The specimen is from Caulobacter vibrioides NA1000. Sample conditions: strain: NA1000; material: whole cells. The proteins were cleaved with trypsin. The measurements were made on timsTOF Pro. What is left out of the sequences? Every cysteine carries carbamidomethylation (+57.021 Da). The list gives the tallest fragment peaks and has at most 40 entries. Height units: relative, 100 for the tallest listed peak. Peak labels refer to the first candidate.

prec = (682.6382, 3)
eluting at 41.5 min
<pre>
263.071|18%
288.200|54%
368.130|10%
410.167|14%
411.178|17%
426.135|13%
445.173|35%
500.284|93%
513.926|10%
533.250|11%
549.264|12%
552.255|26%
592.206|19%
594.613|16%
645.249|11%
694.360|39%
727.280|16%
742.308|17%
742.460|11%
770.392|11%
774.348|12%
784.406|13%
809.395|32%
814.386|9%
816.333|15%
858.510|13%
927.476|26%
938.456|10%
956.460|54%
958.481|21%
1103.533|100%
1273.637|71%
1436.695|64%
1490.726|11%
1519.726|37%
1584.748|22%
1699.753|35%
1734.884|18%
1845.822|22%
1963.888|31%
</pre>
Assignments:
1103.533  y9
500.284  y4
1273.637  y11
1436.695  y12
956.460  y8
288.200  y2
694.360  y6
1519.726  y13-CH4SO
445.173  b4-H2O
809.395  y7
1845.822  y15
592.206  b5-H2O
263.071  int. DM(ox)
426.135  int. DM(ox)Y
938.456  y8-H2O
368.130  int. M(ox)YG
Proposed peptide: EAFDM(ox)YGIFFDGHPDLR
Posterior probability: 0.99
Modifications: oxidation on M5; Mass error: -3.0 ppm; Backbone bonds with an ion: 9 of 16; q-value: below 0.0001; From protein: NADH-quinone oxidoreductase subunit C (nuoC, Q9A6X2); Protein positions: 114-130; Organism: Caulobacter vibrioides; Residues the ladder does not order: E1-A2, F3-M5, G7-I8, G12-H13, P14-D15, L16-R17